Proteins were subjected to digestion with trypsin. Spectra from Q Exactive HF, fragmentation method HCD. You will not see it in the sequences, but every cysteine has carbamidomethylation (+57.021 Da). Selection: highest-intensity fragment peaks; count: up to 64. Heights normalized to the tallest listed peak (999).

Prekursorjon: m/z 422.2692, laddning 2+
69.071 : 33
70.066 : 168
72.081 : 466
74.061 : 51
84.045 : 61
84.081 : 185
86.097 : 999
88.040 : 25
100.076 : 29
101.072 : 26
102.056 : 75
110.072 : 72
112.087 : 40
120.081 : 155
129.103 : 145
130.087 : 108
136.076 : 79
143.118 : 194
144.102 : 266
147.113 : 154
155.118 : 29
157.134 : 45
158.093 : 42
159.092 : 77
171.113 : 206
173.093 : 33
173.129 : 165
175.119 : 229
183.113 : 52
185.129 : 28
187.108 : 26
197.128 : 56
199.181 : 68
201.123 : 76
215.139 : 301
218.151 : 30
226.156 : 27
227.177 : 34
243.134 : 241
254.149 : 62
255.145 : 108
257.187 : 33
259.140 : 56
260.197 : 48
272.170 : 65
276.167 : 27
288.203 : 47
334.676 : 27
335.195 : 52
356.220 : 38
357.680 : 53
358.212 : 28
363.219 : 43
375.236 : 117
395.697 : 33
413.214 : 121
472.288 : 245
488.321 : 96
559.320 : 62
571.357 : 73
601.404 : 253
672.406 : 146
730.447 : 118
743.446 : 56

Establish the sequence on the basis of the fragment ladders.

The precursor at m/z 422.2692 with charge 2+ has a neutral mass of 842.524 Da.

y series read C-terminus first; origin at water plus a proton (19.018):
y1 175.119: +156.101 = R
y2 276.167: +101.048 = T
y3 375.236: +99.069 = V
y4 488.321: +113.085 = L/I
y5 601.404: +113.083 = L/I
y6 730.447: +129.043 = E
Step from the last y ion to MH+: 113.08 = L/I

b series, read from the N-terminus, starting from a proton (1.007):
b2 243.134: +242.127 = a mass that would fit E + L/I, or K + N
b3 356.220: +113.086 = L/I

The matched peptide reads IELIVTR and has a calculated mass of 842.523 Da. Note that the steps do not separate L from I.

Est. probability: 0.95
Peak identities: 72.081 [immonium V]; 74.061 [immonium T]; 84.045 [immonium E-18]; 86.097 [immonium L/I]; 102.056 [immonium E]; 112.087 [immonium R-17]; 158.093 [y1-17]; 173.129 [VT-28 internal]; 175.119 [y1]; 183.113 [VT-18 internal]; 199.181 [LI-28 internal]; 201.123 [VT internal]; 215.139 [a2]; 227.177 [LI internal]; 243.134 [b2]; 259.140 [y2-17]; 276.167 [y2]; 356.220 [b3]; 358.212 [y3-17]; 375.236 [y3]; 488.321 [y4]; 601.404 [y5]; 730.447 [y6]
Apparently also in the isolation window: VATVSLPR, charge 2, m/z 421.76; its peaks: 171.113 [b2]; 272.170 [y2]; 472.288 [y4]; 571.357 [y5]; 672.406 [y6]; 743.446 [y7]